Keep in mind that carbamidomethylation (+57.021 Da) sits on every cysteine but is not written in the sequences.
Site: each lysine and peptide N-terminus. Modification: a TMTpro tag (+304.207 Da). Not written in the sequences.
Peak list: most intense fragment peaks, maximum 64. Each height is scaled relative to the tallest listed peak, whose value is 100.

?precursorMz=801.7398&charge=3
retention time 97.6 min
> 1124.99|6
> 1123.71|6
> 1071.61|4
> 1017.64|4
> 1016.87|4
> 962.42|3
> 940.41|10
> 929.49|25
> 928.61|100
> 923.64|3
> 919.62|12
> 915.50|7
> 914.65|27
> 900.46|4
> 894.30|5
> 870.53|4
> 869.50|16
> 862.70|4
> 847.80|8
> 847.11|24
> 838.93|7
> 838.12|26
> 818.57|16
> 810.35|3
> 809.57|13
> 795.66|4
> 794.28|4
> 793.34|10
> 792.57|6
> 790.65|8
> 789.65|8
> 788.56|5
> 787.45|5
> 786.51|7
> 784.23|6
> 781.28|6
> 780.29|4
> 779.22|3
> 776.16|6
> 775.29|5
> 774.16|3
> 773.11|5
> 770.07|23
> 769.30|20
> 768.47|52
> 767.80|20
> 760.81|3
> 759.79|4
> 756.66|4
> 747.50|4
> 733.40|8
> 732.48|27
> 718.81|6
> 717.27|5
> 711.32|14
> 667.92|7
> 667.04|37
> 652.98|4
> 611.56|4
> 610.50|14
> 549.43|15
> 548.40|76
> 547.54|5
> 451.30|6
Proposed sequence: AASMHCQELMATGYPK
How sure: 99%
Modified residues: only the fixed ones
Calculated mass: 2402.2042 Da
Error: -2.8 ppm
Matched intensity: 64%
Cleavages seen: 9 of 15
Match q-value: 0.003
Source protein: NBAS subunit of NRZ tethering complex (NBAS, A2RRP1)
Position in protein: 1299-1314
Species: Homo sapiens
Annotation: y1 = 451.30; y2 = 548.40; y2 iso1 = 549.43; b8(2+) = 610.50; b9(2+) = 667.04; y3 = 711.32; b10(2+) = 732.48; b11(2+) = 767.80; y4 = 768.47; y4 iso1 = 769.30; b12-18(2+) = 809.57; b12(2+) = 818.57; b13-18(2+) = 838.12; b13(2+) = 847.11; y5 = 869.50; y5 iso1 = 870.53; b14-18(2+) = 919.62; b14(2+) = 928.61; y6 = 940.41; b6 = 962.42; y7 = 1071.61

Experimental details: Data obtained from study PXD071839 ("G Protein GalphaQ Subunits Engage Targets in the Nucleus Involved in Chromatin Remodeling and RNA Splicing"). The sample under study is from Homo sapiens. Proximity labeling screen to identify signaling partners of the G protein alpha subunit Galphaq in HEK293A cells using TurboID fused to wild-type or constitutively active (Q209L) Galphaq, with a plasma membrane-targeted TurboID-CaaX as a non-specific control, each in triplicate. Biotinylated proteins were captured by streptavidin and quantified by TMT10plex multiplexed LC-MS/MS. Recorded for this sample: strain: HEK293A; material: cells; extract: streptavidin pulldown of biotinylated proteins; multiplexed conditions: Galphaq(Q209L)-TurboID, Galphaq(wild type)-TurboID, TurboID-CaaX control. Cleavage enzyme: trypsin. Acquired on Orbitrap Fusion with CID. The fragment scans are low resolution (about ±0.5 m/z).